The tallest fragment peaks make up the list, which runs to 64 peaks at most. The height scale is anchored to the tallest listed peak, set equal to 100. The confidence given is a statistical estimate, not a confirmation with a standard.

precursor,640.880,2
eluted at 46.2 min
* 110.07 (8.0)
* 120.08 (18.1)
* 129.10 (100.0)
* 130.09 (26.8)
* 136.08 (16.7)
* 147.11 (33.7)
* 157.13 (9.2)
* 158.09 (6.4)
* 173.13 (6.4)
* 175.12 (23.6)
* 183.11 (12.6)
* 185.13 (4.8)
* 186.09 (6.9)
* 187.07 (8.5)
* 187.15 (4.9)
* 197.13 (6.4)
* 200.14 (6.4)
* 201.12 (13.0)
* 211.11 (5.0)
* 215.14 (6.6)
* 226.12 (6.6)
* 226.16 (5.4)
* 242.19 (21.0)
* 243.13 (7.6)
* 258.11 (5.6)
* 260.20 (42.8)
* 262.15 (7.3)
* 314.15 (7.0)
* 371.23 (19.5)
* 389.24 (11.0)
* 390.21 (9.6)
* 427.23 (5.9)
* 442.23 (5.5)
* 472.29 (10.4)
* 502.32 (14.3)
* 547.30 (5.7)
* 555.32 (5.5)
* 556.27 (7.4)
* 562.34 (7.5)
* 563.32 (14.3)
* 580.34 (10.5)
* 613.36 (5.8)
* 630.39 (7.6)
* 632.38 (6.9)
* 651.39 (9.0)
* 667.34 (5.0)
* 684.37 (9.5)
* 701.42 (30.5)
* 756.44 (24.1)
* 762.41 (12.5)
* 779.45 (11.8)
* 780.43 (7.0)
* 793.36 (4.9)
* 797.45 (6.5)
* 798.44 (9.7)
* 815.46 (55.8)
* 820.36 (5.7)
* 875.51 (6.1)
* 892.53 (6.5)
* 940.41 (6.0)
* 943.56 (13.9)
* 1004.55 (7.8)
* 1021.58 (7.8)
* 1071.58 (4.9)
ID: (pyro)-QLLKNAQLELK
Reliability: 0.99
Modifications: cyclisation to pyroglutamate on the N-terminus | Formula: C58H101N15O17 | Share of listed intensity explained: 69% | Backbone bonds with an ion: 8 of 10 | From protein: DnaJ homolog subfamily C member 7 (DNAJC7, Q99615) | Protein positions: 365-375 | Organism: Homo sapiens | Observed mass: 1279.745 Da | Residues the ladder does not order: Q1-L3
Identified fragments:
m/z 129.10: y_1-H2O
m/z 130.09: y_1-NH3
m/z 147.11: y_1
m/z 158.09: internal NA-CO
m/z 186.09: internal NA
m/z 197.13: a_2
m/z 215.14: internal LE-CO
m/z 242.19: y_2-H2O
m/z 243.13: internal LE
m/z 260.20: y_2
m/z 314.15: internal NAQ
m/z 371.23: y_3-H2O
m/z 389.24: y_3
m/z 427.23: internal NAQL
m/z 442.23: internal AQLE
m/z 472.29: y_8²⁺
m/z 502.32: y_4
m/z 562.34: b_5-H2O
m/z 563.32: b_5-NH3
m/z 580.34: b_5
m/z 613.36: y_5-NH3
m/z 630.39: y_5
m/z 632.38: precursor-NH3²⁺
m/z 651.39: b_6
m/z 701.42: y_6
m/z 762.41: b_7-NH3
m/z 779.45: b_7
m/z 797.45: y_7-H2O
m/z 798.44: y_7-NH3
m/z 815.46: y_7
m/z 875.51: b_8-NH3
m/z 892.53: b_8
m/z 943.56: y_8
m/z 1004.55: b_9-NH3
m/z 1021.58: b_9

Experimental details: Origin (species): Homo sapiens. The protease here was trypsin. Frag. method: HCD.